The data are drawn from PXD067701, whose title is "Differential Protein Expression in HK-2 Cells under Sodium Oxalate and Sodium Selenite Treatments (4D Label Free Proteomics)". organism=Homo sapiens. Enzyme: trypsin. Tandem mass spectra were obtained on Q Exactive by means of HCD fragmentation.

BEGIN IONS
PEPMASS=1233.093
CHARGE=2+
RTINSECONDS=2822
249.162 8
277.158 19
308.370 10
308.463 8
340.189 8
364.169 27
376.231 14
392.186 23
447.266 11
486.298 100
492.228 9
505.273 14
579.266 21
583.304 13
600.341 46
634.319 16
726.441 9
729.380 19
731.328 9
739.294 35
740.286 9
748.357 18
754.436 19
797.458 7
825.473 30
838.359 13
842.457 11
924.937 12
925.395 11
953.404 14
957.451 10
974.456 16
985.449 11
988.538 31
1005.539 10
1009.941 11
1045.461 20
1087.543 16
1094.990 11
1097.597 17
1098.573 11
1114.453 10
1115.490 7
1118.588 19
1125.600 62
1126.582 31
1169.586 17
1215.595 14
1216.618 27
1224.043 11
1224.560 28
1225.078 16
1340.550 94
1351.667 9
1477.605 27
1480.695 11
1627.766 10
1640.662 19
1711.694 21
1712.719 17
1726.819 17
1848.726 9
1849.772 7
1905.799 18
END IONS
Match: YLVALGHAYHPEEFVC[+57.0215]SQC[+57.0215]GK
How sure: 99%
Lower-ranked matches: none found
Modified residues: carbamidomethylation on C16 and carbamidomethylation on C19 | Formula: C110H161N29O32S2 | Backbone bonds with an ion: 15 of 20 | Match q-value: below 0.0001 | Protein match: PDZ and LIM domain protein 7 (PDLIM7, Q9NR12) | Location: 293-313 | Stretches of unproven order: Y1-L2, G6-H7, P11-E12, C19-K21
Annotated peaks: y3 364.169, y4 492.228, y5 579.266, y6 739.294, y7 838.359, y9 1114.453, y11 1340.550, y12 1477.605, y13 1640.662, y14 1711.694, y16 1905.799, y16²⁺ 953.404, y17²⁺ 1009.941, y18²⁺ 1045.461, y19²⁺ 1094.990, b2 277.158, b4 447.266, b7 754.436, b8 825.473, b9 988.538, b10 1125.600, b12 1351.667, b13 1480.695, b14 1627.766, a2 249.162, precursor-H2O²⁺ 1224.043, precursor-NH3²⁺ 1224.560